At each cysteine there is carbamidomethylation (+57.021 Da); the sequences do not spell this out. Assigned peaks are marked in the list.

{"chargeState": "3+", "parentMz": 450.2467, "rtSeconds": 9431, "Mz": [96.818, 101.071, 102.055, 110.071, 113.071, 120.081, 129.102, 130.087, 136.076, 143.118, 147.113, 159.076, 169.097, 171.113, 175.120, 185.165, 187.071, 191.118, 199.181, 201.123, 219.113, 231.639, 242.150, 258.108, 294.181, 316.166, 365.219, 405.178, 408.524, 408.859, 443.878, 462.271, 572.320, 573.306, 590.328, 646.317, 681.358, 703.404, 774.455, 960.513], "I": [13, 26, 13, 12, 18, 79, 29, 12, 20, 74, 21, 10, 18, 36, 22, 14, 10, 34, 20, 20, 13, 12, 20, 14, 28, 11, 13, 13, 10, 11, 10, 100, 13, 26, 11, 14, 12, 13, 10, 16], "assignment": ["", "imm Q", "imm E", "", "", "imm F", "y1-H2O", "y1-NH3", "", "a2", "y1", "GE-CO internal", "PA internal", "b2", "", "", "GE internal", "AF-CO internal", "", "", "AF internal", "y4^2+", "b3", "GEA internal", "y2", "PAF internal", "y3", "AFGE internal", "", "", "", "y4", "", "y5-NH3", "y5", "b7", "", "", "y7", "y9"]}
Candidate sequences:
1. AVAFGEALQPAFK (99%)
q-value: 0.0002
Residues the ladder does not order: A1-V2, G5-E6

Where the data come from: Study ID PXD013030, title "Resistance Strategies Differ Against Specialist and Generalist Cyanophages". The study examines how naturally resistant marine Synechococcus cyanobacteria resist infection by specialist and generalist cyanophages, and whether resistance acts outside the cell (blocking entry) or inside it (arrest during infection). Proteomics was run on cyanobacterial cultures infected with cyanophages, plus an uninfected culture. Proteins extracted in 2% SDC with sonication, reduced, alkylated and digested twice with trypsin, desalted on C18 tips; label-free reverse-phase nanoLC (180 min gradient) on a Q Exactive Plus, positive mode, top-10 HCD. The sample: organism: Synechococcus; treatment: uninfected. Protease: trypsin. The data were collected using HCD fragmentation.